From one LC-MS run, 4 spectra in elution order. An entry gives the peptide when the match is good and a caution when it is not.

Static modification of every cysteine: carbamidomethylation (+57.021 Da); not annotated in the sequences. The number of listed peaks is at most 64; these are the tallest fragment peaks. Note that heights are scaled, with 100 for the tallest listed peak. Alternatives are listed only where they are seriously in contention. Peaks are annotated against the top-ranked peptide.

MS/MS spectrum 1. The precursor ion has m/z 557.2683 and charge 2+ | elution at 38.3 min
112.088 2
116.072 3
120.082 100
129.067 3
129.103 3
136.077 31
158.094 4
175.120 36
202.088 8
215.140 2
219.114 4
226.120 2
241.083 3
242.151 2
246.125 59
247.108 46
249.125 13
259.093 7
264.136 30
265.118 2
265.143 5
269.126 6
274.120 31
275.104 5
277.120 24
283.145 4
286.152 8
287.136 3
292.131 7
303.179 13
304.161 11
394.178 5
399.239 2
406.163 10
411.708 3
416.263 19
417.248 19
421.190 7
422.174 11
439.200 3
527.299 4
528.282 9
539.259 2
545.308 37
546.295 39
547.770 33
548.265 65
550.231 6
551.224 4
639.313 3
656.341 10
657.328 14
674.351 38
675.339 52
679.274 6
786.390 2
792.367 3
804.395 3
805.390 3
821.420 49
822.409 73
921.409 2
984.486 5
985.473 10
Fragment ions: R-NH3 immonium = 112.09; F immonium = 120.08; Y immonium = 136.08; y1-NH3 = 158.09; y1 = 175.12; internal-EE-H2O = 241.08; internal-FE-CO = 249.13; internal-EE = 259.09; a2 = 264.14; b2-H2O = 274.12; b2-NH3 = 275.10; internal-FE = 277.12; y2-H2O = 286.15; y2-NH3 = 287.14; b2 = 292.13; y2 = 304.16; y3-H2O = 399.24; internal-FEE = 406.16; y6^2+ = 411.71; y3 = 417.25; b3-H2O = 421.19; b3-NH3 = 422.17; b3 = 439.20; y4-H2O = 528.28; y4 = 546.30; precursor-H2O^2+ = 548.27; b4-H2O = 550.23; b4-NH3 = 551.22; y5-H2O = 657.33; y5 = 675.34; b5-H2O = 679.27; b6-H2O = 792.37; y6-H2O = 804.40; y6-NH3 = 805.39; y6 = 822.41; b7-H2O = 921.41; y7 = 985.47
Peptide: QYFEEIQ[Deamidated]R (high)
Elemental formula: C50H72N12O17
Mass error: +7.4 ppm
Source protein: Nuclear receptor coactivator 5 (NCOA5, Q9HCD5)
Location: 183-190
Measured neutral mass: 1112.522 Da

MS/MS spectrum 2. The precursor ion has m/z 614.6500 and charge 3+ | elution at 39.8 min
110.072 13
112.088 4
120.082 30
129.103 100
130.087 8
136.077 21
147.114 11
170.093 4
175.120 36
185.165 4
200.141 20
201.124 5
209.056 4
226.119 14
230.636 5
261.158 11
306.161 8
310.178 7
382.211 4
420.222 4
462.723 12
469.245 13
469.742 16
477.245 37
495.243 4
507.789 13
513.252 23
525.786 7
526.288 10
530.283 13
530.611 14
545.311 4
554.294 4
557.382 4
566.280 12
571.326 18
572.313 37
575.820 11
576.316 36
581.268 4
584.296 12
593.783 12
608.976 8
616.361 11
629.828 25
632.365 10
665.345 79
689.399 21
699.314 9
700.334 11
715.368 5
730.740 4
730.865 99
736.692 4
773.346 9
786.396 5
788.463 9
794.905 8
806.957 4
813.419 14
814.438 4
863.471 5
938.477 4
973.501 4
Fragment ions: R-NH3 immonium = 112.09; y1 = 175.12; internal-AK = 200.14; a3 = 226.12; y3^2+ = 230.64; b4 = 382.21; b5-H2O = 495.24; y8^2+ = 507.79; b5 = 513.25; b6-H2O = 566.28; y9^2+ = 572.31; b6 = 584.30; precursor-NH3^3+ = 608.98; y10^2+ = 629.83; y11^2+ = 665.35; b7 = 699.31; y5-NH3 = 700.33; y12^2+ = 730.87; y13-NH3^2+ = 786.40; y13^2+ = 794.91; y6-NH3 = 813.42
Peptide: [Gln->pyro-Glu]-QAAKMADEAILQERER (very high)
Elemental formula: C76H128N24O27S
Mass error: +9.8 ppm
Source protein: Nuclear receptor coactivator 5 (NCOA5, Q9HCD5)
Location: 312-327
Measured neutral mass: 1840.928 Da

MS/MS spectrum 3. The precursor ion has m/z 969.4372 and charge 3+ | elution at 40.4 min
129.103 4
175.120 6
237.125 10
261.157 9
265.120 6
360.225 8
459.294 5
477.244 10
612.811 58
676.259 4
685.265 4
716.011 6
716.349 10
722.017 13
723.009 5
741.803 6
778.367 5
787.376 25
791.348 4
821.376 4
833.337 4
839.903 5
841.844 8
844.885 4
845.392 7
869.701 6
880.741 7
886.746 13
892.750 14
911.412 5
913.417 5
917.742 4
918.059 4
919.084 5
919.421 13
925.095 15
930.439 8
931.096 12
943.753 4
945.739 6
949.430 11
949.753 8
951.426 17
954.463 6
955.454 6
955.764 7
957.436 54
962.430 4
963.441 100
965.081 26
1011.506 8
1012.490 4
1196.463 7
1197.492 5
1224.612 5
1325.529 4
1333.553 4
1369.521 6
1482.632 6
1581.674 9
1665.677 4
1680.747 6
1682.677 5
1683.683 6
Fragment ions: y1 = 175.12; y4 = 477.24; y12^2+ = 612.81; y15-H2O^2+ = 778.37; y15^2+ = 787.38; b13-NH3^2+ = 833.34; b13^2+ = 841.84; y16^2+ = 844.89; y16^2+ M+1 = 845.39; y23^3+ = 892.75; y24^3+ = 931.10; y9 = 954.46; y12 = 1224.61; b10 = 1333.55; b13 = 1682.68; b13 M+1 = 1683.68
Peptide: DDSYFDRYRDSFDGRGPPGPESQSR (high)
Elemental formula: C123H176N38O45
Mass error: +8.5 ppm
Source protein: Nuclear receptor coactivator 5 (NCOA5, Q9HCD5)
Location: 141-165
Measured neutral mass: 2905.290 Da

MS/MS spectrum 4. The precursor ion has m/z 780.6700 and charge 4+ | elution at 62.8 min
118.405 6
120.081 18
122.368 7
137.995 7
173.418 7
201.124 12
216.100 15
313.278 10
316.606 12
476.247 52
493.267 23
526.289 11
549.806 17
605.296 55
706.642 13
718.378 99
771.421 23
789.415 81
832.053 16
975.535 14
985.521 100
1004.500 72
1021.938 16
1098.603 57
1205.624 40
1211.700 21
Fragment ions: F immonium = 120.08; internal-SL = 201.12; internal-SQ = 216.10; y4 = 476.25; b9^2+ = 493.27; b10^2+ = 549.81; y5 = 605.30; y6 = 718.38; b7 = 771.42; y7 = 789.42; b9 = 985.52; y9 = 1004.50; b10 = 1098.60; b11 = 1211.70
Peptide: VRDLGMVVDLIFLN[Deamidated]TEVSLSQALEDVSR (moderate); VRDLGMVVDLIFLNTEVSLSQALEDVSR isolated at M+1 (very low)
Deamidation and a 13C precursor both add about 1 Da.
Source protein: Nuclear receptor coactivator 5 (NCOA5, Q9HCD5)
Location: 220-247
Measured neutral mass: 3118.651 Da

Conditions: Material from Homo sapiens was analysed. Proteins were cut into peptides with trypsin. These are HCD spectra.